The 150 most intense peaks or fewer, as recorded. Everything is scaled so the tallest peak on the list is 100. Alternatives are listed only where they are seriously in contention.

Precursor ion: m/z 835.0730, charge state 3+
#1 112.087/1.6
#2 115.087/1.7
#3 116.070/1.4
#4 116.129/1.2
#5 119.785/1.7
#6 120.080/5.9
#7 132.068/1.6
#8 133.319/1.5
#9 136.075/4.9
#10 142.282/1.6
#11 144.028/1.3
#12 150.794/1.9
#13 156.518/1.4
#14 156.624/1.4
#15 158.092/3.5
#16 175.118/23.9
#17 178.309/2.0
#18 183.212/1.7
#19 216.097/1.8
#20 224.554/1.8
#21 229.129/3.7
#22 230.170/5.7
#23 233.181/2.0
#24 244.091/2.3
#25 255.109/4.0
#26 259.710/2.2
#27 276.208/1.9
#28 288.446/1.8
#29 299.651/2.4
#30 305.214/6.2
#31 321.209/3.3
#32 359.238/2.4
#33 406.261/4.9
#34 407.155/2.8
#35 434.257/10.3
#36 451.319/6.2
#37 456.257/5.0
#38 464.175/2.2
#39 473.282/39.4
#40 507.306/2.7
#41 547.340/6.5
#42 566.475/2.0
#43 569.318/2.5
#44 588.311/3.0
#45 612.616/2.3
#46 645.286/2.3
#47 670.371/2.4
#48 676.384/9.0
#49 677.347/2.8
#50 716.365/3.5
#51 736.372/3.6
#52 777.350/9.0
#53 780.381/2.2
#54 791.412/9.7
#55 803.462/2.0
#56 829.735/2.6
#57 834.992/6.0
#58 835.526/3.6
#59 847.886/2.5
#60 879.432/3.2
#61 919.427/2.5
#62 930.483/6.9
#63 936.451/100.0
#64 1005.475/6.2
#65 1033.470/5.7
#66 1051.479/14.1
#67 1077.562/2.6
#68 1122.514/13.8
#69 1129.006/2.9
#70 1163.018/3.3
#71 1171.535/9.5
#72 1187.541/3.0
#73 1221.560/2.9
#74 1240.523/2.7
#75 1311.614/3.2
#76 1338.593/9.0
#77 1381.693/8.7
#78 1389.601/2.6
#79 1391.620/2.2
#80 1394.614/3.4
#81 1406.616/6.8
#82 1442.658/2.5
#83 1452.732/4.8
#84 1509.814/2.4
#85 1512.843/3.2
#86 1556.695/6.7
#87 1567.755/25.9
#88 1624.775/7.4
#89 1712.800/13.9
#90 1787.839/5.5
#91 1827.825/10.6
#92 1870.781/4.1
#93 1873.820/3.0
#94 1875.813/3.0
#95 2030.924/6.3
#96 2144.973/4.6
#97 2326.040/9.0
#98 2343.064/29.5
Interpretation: [+304.2071]-ELEDRFASEAN[+0.9840]GYQDNIAR
Probability correct: 99%
Calculated monoisotopic mass: 2502.1948 Da
Error: +1.0 ppm
Share of listed intensity explained: 67%
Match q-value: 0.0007
Taxon: Mus musculus
Observed mass: 2502.197 Da
Fragment annotation: y1 = 175.118, y3 = 359.238, y4 = 473.282, y5 = 588.311, y6 = 716.365, y7 = 879.432, y8 = 936.451, y9 = 1051.479, y10 = 1122.514, y12 = 1338.593, y14 = 1556.695, y15 = 1712.800, y16 = 1827.825, b1 = 434.257, b2 = 547.340, b3 = 676.384, b4 = 791.412, b9 = 1381.693, b10 = 1452.732, b11 = 1567.755, b12 = 1624.775, b13 = 1787.839, b15 = 2030.924, b16 = 2144.973, y1-NH3 = 158.092, y2-NH3 = 229.129, y4-NH3 = 456.257, y8-NH3 = 919.427, y9-H2O = 1033.470, y13-H2O = 1391.620, b5-NH3 = 930.483, b6-NH3 = 1077.562, a1 = 406.261, QD-CO internal = 216.097, QD internal = 244.091, YQD internal = 407.155, N[+0.9840]GYQ internal = 464.175, R-NH3 immonium = 112.087, F immonium = 120.080, Y immonium = 136.075, tag ion = 305.214

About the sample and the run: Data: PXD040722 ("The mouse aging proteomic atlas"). Derived from Mus musculus. Experimental condition: strain: C57BL/6J; genotype: wild type; mixed in run: ages 6, 15, 24 and 30 months. The enzyme used for digestion was trypsin. The instrument in this experiment was Orbitrap Fusion Lumos.